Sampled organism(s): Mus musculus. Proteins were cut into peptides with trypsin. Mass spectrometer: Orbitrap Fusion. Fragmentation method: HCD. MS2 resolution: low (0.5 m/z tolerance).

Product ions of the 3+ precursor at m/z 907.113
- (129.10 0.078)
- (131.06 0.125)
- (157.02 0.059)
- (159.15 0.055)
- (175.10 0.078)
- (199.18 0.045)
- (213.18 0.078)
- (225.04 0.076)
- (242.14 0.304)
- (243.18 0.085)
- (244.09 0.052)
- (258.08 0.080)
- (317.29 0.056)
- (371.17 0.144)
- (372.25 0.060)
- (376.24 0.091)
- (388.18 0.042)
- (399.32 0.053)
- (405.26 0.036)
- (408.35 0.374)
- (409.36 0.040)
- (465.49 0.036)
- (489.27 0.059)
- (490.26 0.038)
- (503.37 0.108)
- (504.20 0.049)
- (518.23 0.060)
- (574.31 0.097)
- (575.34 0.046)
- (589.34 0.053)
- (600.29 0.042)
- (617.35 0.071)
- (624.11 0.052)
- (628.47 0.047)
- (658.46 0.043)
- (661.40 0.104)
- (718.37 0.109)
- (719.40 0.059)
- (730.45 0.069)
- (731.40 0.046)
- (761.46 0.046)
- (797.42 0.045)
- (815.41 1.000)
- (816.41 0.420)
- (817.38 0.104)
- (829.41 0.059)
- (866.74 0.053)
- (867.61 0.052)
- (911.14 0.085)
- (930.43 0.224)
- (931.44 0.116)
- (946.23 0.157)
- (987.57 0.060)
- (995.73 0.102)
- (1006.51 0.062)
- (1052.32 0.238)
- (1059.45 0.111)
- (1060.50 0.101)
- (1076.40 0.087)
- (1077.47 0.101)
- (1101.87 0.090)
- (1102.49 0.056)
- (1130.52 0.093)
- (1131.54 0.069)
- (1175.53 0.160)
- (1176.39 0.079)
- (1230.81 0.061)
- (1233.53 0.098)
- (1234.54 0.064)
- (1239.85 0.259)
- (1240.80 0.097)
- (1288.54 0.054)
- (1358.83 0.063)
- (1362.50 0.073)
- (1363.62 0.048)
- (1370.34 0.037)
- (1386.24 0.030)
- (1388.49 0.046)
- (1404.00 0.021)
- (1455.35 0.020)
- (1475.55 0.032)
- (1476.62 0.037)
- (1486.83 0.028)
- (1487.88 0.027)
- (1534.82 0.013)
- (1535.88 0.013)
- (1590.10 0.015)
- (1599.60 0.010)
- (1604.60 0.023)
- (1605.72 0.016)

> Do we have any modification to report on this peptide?
The answer is no.

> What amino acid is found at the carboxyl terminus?
It is arginine (R).

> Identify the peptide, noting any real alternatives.
LQEFVLVASKELECAEDPGSAGEAAR (prob. 99%)

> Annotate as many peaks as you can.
{"y1": 175.10, "y3": 317.29, "y3++": 159.15, "y5": 503.37, "y6": 574.31, "y7": 661.40, "y8": 718.37, "y9": 815.41, "y9++": 408.35, "y10": 930.43, "y11": 1059.45, "y12": 1130.52, "y13": 1233.53, "y14": 1362.50, "y15": 1475.55, "y16": 1604.60, "y19++": 946.23, "y20++": 995.73, "y21++": 1052.32, "y22++": 1101.87, "y23++": 1175.53, "y24++": 1239.85, "b2": 242.14, "b3": 371.17, "b4": 518.23, "b6": 730.45, "b7": 829.41, "b9": 987.57, "b13": 1486.83, "y9-H2O": 797.42, "b2-NH3": 225.04, "b5-NH3": 600.29, "a5": 589.34, "y5 isotope": 504.20, "y6 isotope": 575.34, "y8 isotope": 719.40, "y9 isotope": 816.41, "y10 isotope": 931.44, "y12 isotope": 1131.54, "y13 isotope": 1234.54, "y14 isotope": 1363.62, "b13 isotope": 1487.88, "y16 isotope": 1605.72}